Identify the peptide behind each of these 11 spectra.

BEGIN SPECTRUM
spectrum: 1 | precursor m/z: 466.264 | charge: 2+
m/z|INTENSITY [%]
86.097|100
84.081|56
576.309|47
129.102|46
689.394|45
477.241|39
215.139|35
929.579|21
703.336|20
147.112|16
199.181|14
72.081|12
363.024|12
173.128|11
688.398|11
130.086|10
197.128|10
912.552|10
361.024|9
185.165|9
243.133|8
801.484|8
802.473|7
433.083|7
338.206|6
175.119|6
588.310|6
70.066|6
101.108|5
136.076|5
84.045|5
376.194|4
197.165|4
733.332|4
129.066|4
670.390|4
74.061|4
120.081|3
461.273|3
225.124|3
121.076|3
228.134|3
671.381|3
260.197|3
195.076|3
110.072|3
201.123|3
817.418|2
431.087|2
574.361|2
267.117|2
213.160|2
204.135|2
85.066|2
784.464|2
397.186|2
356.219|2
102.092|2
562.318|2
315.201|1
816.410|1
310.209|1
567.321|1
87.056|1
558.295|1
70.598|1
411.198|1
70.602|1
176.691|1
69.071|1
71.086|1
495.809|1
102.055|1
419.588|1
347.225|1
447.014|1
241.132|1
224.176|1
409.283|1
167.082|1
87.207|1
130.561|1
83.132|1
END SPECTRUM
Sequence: EIIVTNSR, 99%
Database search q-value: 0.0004; Protein match: Iron complex outermembrane recepter protein (SAMN05444388_10522, A0A1M5NIL7); Species: Flavobacterium johnsoniae
What each peak is: 175.119 y1+, 376.194 y3+, 477.241 y4+, 576.309 y5+, 689.394 y6+, 802.473 y7+, 243.133 b2+, 356.219 b3+, 558.295 y5-H2O+, 671.381 y6-H2O+, 784.464 y7-H2O+, 225.124 b2-H2O+, 338.206 b3-H2O+, 102.055 a1+, 215.139 a2+, 173.128 VT-CO internal, 185.165 IV-CO internal, 201.123 VT internal, 213.160 IV internal, 72.081 immonium V, 74.061 immonium T, 84.045 immonium E-H2O, 86.097 immonium L/I, 87.056 immonium N

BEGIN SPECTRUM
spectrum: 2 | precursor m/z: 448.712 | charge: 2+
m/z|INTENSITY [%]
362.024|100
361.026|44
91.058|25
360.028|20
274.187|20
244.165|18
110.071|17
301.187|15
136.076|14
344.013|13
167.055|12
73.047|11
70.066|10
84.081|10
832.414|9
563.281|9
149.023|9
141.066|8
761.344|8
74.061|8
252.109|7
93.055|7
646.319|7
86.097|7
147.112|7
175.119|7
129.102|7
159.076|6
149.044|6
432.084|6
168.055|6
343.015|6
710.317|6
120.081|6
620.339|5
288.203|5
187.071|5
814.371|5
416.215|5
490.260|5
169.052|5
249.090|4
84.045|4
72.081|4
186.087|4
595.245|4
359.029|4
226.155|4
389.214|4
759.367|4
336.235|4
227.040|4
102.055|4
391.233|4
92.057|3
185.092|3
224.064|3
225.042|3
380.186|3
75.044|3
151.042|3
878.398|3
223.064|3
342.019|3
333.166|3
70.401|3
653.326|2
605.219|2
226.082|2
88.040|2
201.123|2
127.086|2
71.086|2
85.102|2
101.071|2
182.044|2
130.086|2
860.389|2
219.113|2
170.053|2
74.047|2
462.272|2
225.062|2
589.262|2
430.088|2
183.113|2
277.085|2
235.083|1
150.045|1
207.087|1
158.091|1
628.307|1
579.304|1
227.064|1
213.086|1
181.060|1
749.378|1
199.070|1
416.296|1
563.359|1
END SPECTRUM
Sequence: M[+15.9949]EGTAFPK, 90%
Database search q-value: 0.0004; Protein match: Thiol-disulfide isomerase or thioredoxin (SAMN05444388_10221, A0A1M5IB72); Species: Flavobacterium johnsoniae
What each peak is: 147.112 y1+, 244.165 y2+, 391.233 y3+, 462.272 y4+, 620.339 y6+, 749.378 y7+, 277.085 b2+, 129.102 y1-H2O+, 130.086 y1-NH3+, 226.155 y2-H2O+, 213.086 b2-CH4SO+, 589.262 b6-CH4SO+, 249.090 a2+, 70.066 immonium P, 74.061 immonium T, 84.045 immonium E-H2O, 84.081 immonium K-NH3, 102.055 immonium E, 120.081 immonium F

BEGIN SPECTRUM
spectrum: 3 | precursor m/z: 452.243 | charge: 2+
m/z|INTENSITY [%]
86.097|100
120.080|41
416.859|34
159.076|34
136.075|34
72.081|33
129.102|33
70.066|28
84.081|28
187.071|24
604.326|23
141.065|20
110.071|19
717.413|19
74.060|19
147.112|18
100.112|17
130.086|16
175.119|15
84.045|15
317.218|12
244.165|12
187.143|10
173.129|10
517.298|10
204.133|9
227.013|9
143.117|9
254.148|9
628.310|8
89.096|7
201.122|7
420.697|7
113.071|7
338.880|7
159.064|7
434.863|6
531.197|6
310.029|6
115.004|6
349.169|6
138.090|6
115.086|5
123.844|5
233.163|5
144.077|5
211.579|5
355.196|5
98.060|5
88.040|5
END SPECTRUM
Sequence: GELSAEIGK, 99%
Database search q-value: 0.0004; Protein match: Leucine Rich Repeat (SAMN05444388_10131, A0A1M5FPR9); Species: Flavobacterium johnsoniae
What each peak is: 147.112 y1+, 204.133 y2+, 317.218 y3+, 517.298 y5+, 604.326 y6+, 717.413 y7+, 187.071 b2+, 129.102 y1-H2O+, 130.086 y1-NH3+, 159.076 a2+, 84.045 immonium E-H2O, 84.081 immonium K-NH3, 86.097 immonium L/I

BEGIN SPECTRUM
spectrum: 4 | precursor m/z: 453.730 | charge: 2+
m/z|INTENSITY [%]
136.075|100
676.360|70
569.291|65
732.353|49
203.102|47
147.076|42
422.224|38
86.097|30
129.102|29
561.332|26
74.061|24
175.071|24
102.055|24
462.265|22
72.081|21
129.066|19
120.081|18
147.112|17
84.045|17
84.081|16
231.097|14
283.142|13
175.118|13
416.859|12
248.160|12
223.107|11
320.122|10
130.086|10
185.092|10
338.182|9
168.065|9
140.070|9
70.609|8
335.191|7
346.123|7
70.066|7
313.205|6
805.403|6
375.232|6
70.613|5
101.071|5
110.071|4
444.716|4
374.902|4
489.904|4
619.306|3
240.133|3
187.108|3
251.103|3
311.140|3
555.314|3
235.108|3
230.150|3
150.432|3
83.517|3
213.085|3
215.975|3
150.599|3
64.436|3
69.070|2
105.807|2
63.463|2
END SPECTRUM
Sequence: TEDVSSIR, 99%
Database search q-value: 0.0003
What each peak is: 175.118 y1+, 375.232 y3+, 462.265 y4+, 561.332 y5+, 676.360 y6+, 805.403 y7+, 231.097 b2+, 346.123 b3+, 213.085 b2-H2O+, 74.061 a1+, 203.102 a2+, 72.081 immonium V, 84.045 immonium E-H2O, 86.097 immonium L/I, 102.055 immonium E

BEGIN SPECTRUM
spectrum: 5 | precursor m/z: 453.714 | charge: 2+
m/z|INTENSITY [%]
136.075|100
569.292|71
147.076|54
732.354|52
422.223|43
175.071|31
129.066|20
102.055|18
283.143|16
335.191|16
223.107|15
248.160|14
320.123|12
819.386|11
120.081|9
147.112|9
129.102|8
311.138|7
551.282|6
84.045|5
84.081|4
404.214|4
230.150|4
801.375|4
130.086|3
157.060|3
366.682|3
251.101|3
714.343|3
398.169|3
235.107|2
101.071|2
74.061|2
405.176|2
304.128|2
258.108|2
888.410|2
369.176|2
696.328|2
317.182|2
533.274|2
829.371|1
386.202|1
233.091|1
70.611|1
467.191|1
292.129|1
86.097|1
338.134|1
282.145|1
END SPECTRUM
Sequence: SSYFSSTK, 99%
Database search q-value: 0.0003
What each peak is: 147.112 y1+, 248.160 y2+, 335.191 y3+, 422.223 y4+, 569.292 y5+, 732.354 y6+, 366.682 y6++, 819.386 y7+, 175.071 b2+, 338.134 b3+, 129.102 y1-H2O+, 130.086 y1-NH3+, 230.150 y2-H2O+, 317.182 y3-H2O+, 404.214 y4-H2O+, 551.282 y5-H2O+, 714.343 y6-H2O+, 801.375 y7-H2O+, 157.060 b2-H2O+, 320.123 b3-H2O+, 467.191 b4-H2O+, 147.076 a2+, 223.107 SY-CO internal, 233.091 SY-H2O internal, 235.107 FS internal, 251.101 SY internal, 283.143 YF-CO internal, 311.138 YF internal, 398.169 SYF internal, 74.061 immonium T, 84.081 immonium K-NH3, 120.081 immonium F, 136.075 immonium Y

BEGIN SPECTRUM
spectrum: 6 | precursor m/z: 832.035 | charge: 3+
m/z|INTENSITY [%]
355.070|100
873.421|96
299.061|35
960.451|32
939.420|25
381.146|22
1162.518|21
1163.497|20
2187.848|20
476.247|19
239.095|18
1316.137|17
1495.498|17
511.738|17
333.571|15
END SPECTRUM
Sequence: NEHPFSINTEYSDSPWNSQNK, 90%
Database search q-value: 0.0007; Protein match: Ca-activated chloride channel family protein (SAMN05444388_102617, A0A1M5JNH1); Species: Flavobacterium johnsoniae
What each peak is: 476.247 y4+, 873.421 y7+, 960.451 y8+, 1162.518 y10+, 381.146 b3+, 939.420 b8+, 511.738 b9-H2O++

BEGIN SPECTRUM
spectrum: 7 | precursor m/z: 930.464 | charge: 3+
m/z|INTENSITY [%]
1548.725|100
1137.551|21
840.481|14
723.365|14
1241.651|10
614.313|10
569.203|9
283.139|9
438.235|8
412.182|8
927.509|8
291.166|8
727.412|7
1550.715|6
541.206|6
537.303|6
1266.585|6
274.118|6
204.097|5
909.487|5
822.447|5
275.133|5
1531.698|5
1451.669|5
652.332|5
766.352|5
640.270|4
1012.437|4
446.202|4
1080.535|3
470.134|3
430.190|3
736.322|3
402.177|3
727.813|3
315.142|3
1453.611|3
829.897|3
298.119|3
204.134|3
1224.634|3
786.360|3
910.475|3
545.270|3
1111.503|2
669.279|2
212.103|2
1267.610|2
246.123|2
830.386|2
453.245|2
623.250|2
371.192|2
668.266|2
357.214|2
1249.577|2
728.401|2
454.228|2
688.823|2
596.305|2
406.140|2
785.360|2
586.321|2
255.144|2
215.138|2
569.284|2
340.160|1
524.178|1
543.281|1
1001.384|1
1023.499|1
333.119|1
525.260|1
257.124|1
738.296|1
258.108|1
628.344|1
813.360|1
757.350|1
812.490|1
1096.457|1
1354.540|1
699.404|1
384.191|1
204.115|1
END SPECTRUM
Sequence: DKADAILLSWQPGQEGGNSVADVFSGK, 98%
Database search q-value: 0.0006; Protein match: Beta-glucosidase (SAMN05444388_104193, A0A1M5MJ24); Species: Flavobacterium johnsoniae
What each peak is: 204.134 y2+, 291.166 y3+, 438.235 y4+, 537.303 y5+, 652.332 y6+, 723.365 y7+, 822.447 y8+, 1023.499 y10+, 1080.535 y11+, 1137.551 y12+, 569.284 y12++, 1266.585 y13+, 1451.669 y15+, 1548.725 y16+, 430.190 b4+, 614.313 b6+, 727.412 b7+, 840.481 b8+, 927.509 b9+, 1241.651 b11+, 1249.577 y13-NH3+, 688.823 y14-H2O++, 1531.698 y16-NH3+, 766.352 y16-NH3++, 829.897 y17-H2O++, 830.386 y17-NH3++, 412.182 b4-H2O+, 596.305 b6-H2O+, 909.487 b9-H2O+, 910.475 b9-NH3+, 1224.634 b11-NH3+, 586.321 a6+, 699.404 a7+, 812.490 a8+, 246.123 SW-CO internal, 258.108 QE internal, 274.118 SW internal, 283.139 QPG internal, 371.192 ADAI internal, 402.177 SWQ internal

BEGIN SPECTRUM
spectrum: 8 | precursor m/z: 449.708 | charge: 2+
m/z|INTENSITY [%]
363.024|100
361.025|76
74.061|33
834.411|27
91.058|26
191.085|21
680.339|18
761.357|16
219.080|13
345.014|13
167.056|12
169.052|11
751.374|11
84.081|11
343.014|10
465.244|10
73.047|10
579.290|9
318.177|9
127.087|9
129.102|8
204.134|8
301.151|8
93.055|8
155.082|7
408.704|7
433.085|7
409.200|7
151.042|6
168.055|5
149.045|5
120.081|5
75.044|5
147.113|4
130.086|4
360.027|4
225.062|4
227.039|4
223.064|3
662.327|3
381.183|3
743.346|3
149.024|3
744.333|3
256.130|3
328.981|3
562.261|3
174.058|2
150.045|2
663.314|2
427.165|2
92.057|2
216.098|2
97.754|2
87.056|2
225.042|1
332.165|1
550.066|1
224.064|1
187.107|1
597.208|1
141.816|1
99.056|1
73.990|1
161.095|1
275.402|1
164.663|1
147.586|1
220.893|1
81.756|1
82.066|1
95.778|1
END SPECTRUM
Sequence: M[+15.9949]ATNFNGK, 99%
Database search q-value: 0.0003; Protein match: Predicted pyrophosphatase or phosphodiesterase, AlkP superfamily (SAMN05444388_102662, A0A1M5JRF8); Species: Flavobacterium johnsoniae
What each peak is: 147.113 y1+, 204.134 y2+, 318.177 y3+, 465.244 y4+, 579.290 y5+, 680.339 y6+, 751.374 y7+, 219.080 b2+, 129.102 y1-H2O+, 130.086 y1-NH3+, 187.107 y2-NH3+, 301.151 y3-NH3+, 562.261 y5-NH3+, 662.327 y6-H2O+, 663.314 y6-NH3+, 155.082 b2-CH4SO+, 256.130 b3-CH4SO+, 191.085 a2+, 74.061 immonium T, 84.081 immonium K-NH3, 87.056 immonium N, 120.081 immonium F

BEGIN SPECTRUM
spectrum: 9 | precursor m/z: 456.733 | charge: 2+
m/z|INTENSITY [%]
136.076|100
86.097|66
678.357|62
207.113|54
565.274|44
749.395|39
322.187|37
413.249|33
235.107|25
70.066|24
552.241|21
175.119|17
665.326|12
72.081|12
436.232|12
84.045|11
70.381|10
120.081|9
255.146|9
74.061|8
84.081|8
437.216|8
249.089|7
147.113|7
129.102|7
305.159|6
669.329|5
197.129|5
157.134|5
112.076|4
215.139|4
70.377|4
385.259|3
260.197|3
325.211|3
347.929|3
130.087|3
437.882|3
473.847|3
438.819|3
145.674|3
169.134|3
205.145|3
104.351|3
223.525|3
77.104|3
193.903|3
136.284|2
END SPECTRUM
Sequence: YAIENFR, 99%
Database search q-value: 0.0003; Protein match: DNA-directed RNA polymerase subunit alpha (rpoA, A0A1J7BX58); Species: Flavobacterium johnsoniae
What each peak is: 175.119 y1+, 322.187 y2+, 436.232 y3+, 565.274 y4+, 678.357 y5+, 749.395 y6+, 235.107 b2+, 305.159 y2-NH3+, 207.113 a2+, 84.045 immonium E-H2O, 86.097 immonium L/I, 120.081 immonium F, 136.076 immonium Y

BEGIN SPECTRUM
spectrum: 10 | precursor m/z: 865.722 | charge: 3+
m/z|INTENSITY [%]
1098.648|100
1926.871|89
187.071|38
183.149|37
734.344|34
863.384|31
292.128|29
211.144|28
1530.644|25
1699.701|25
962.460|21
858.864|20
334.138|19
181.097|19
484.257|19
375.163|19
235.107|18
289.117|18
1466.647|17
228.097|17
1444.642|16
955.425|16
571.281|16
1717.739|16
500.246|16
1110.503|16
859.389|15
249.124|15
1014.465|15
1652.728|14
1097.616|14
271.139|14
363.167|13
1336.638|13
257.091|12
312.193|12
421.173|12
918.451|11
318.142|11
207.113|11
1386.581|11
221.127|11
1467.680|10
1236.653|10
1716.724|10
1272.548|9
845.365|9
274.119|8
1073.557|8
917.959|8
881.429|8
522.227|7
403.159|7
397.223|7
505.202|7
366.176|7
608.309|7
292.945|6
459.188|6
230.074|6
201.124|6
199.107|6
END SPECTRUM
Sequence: GEFSFTPIWSGNYM[+15.9949]VEYAHTDK, 99%
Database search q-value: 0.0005
What each peak is: 500.246 y4+, 571.281 y5+, 734.344 y6+, 863.384 y7+, 962.460 y8+, 1272.548 y10+, 1386.581 y11+, 1530.644 y13+, 1716.724 y14+, 858.864 y14++, 1926.871 y16+, 1014.465 y17++, 187.071 b2+, 334.138 b3+, 421.173 b4+, 845.365 y7-H2O+, 1466.647 y13-CH4SO+, 1652.728 y14-CH4SO+, 1699.701 y14-NH3+, 955.425 y16-NH3++, 403.159 b4-H2O+, 312.193 TPI internal, 397.223 PIW internal, 484.257 PIWS internal, 1717.739 y14+ 13C

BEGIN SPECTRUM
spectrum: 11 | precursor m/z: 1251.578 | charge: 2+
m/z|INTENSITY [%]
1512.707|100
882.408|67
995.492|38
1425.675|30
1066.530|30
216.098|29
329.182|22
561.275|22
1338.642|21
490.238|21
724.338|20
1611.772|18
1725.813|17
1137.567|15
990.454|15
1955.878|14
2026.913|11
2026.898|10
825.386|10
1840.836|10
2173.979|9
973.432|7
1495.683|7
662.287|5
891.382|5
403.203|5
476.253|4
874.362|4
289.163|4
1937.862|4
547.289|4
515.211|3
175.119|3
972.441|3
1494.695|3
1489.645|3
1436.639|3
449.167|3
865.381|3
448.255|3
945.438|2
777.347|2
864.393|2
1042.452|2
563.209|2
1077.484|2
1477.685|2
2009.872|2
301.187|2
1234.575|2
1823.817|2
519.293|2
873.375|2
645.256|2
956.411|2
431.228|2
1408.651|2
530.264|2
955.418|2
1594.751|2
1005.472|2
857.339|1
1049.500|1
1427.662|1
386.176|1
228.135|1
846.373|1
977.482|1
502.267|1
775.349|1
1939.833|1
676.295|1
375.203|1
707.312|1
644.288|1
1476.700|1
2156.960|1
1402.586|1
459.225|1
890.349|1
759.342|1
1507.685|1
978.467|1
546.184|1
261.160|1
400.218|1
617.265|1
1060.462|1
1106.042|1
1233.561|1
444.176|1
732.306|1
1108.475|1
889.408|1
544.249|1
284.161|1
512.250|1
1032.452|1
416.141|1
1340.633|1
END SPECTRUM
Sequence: TNIFADDNVSSSNAALGTYASNNR, 99%
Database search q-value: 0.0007; Protein match: TonB-dependent Receptor Plug Domain (SAMN05444388_10978, A0A1M5S0F2); Species: Flavobacterium johnsoniae
What each peak is: 175.119 y1+, 289.163 y2+, 403.203 y3+, 490.238 y4+, 561.275 y5+, 724.338 y6+, 825.386 y7+, 882.408 y8+, 995.492 y9+, 1066.530 y10+, 1137.567 y11+, 1338.642 y13+, 1425.675 y14+, 1512.707 y15+, 1611.772 y16+, 1725.813 y17+, 1840.836 y18+, 1955.878 y19+, 2026.913 y20+, 2173.979 y21+, 216.098 b2+, 329.182 b3+, 476.253 b4+, 547.289 b5+, 777.347 b7+, 891.382 b8+, 990.454 b9+, 1077.484 b10+, 1436.639 b14+, 386.176 y3-NH3+, 544.249 y5-NH3+, 707.312 y6-NH3+, 864.393 y8-H2O+, 865.381 y8-NH3+, 977.482 y9-H2O+, 978.467 y9-NH3+, 1049.500 y10-NH3+, 1234.575 y12-NH3+, 1408.651 y14-NH3+, 1494.695 y15-H2O+, 1495.683 y15-NH3+, 1594.751 y16-NH3+, 1823.817 y18-NH3+, 1937.862 y19-H2O+, 2009.872 y20-NH3+, 2156.960 y21-NH3+, 459.225 b4-NH3+, 530.264 b5-NH3+, 873.375 b8-H2O+, 874.362 b8-NH3+, 972.441 b9-H2O+, 973.432 b9-NH3+, 1060.462 b10-NH3+, 1489.645 b15-H2O+, 301.187 a3+, 448.255 a4+, 519.293 a5+, 228.135 NI internal, 261.160 IF internal, 375.203 NIF internal, 416.141 ADDN internal, 444.176 DDNV internal, 449.167 FADD internal

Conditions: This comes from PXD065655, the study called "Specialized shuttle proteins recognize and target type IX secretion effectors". organism=Flavobacterium johnsoniae. Proteins were cut into peptides with trypsin. The mass spectrometer was Q Exactive Plus. These are deconvoluted peaks, so an ion of higher charge, the precursor included, can appear at its 1+ m/z.